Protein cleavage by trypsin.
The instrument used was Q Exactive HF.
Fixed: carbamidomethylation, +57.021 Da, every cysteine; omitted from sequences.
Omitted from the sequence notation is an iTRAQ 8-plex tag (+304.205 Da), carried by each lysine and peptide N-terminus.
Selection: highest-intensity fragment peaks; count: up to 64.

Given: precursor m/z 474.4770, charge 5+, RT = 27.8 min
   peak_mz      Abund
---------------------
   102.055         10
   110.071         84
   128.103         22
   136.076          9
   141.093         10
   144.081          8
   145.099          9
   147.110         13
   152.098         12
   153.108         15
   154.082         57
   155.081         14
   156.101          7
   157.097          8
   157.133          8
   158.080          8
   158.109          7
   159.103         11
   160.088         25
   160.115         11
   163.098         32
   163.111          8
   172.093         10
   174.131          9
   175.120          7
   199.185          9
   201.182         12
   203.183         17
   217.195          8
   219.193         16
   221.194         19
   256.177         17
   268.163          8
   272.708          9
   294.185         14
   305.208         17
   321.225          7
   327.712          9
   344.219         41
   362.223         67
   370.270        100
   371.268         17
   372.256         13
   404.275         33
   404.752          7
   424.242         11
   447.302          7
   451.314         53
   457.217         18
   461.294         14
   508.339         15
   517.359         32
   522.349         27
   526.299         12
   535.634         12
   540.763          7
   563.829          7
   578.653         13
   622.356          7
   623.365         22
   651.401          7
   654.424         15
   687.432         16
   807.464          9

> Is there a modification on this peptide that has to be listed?
The answer is no.

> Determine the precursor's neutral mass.
2367.349 Da, from (m/z − 1.00728) × 5.

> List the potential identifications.
VIHPGLPSHPQHELAK (very high)

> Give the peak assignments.
102.055 [Imm-E]; 110.071 [Imm-H]; 268.163 [int. PGL]; 327.712 [b3++]; 404.275 [b1]; 404.752 [b5++]; 451.314 [y1]; 461.294 [b6++]; 517.359 [b2]; 522.349 [y2]; 535.634 [b12+++]; 563.829 [y7++]; 578.653 [b13+++]; 623.365 [y8-H2O++]; 654.424 [b3]